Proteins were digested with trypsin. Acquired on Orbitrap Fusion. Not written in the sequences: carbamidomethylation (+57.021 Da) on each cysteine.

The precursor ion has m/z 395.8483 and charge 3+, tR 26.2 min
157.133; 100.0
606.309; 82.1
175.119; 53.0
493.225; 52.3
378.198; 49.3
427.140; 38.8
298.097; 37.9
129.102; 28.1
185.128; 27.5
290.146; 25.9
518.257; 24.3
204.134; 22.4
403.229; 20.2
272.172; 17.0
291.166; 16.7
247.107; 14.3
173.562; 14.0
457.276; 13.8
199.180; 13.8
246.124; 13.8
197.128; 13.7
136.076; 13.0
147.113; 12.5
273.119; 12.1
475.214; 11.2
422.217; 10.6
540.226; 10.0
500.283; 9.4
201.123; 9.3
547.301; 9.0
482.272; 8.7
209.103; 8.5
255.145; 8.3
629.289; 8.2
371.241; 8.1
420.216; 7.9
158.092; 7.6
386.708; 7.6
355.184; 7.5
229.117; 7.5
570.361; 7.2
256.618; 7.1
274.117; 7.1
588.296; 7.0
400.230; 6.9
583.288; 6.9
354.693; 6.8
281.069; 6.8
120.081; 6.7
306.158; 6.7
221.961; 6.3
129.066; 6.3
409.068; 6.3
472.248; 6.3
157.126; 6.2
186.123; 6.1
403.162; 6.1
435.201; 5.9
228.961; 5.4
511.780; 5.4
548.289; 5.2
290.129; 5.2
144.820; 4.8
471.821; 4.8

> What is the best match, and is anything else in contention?
CHELQDIDR [near certain]

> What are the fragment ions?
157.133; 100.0 [unassigned]
606.309; 82.1 [unassigned]
175.119; 53.0 [y1]
493.225; 52.3 [unassigned]
378.198; 49.3 [unassigned]
427.140; 38.8 [b3]
298.097; 37.9 [b2]
129.102; 28.1 [unassigned]
185.128; 27.5 [unassigned]
290.146; 25.9 [y2]
518.257; 24.3 [y4]
204.134; 22.4 [unassigned]
403.229; 20.2 [y3]
272.172; 17.0 [unassigned]
291.166; 16.7 [unassigned]
247.107; 14.3 [unassigned]
173.562; 14.0 [unassigned]
457.276; 13.8 [unassigned]
199.180; 13.8 [unassigned]
246.124; 13.8 [unassigned]
197.128; 13.7 [unassigned]
136.076; 13.0 [unassigned]
147.113; 12.5 [unassigned]
273.119; 12.1 [y2-NH3]
475.214; 11.2 [unassigned]
422.217; 10.6 [unassigned]
540.226; 10.0 [b4]
500.283; 9.4 [unassigned]
201.123; 9.3 [unassigned]
547.301; 9.0 [unassigned]
482.272; 8.7 [unassigned]
209.103; 8.5 [unassigned]
255.145; 8.3 [unassigned]
629.289; 8.2 [y5-NH3]
371.241; 8.1 [unassigned]
420.216; 7.9 [unassigned]
158.092; 7.6 [y1-NH3]
386.708; 7.6 [unassigned]
355.184; 7.5 [unassigned]
229.117; 7.5 [unassigned]
570.361; 7.2 [unassigned]
256.618; 7.1 [unassigned]
274.117; 7.1 [unassigned]
588.296; 7.0 [unassigned]
400.230; 6.9 [unassigned]
583.288; 6.9 [unassigned]
354.693; 6.8 [unassigned]
281.069; 6.8 [unassigned]
120.081; 6.7 [unassigned]
306.158; 6.7 [unassigned]
221.961; 6.3 [unassigned]
129.066; 6.3 [unassigned]
409.068; 6.3 [unassigned]
472.248; 6.3 [unassigned]
157.126; 6.2 [unassigned]
186.123; 6.1 [unassigned]
403.162; 6.1 [unassigned]
435.201; 5.9 [unassigned]
228.961; 5.4 [unassigned]
511.780; 5.4 [unassigned]
548.289; 5.2 [unassigned]
290.129; 5.2 [unassigned]
144.820; 4.8 [unassigned]
471.821; 4.8 [unassigned]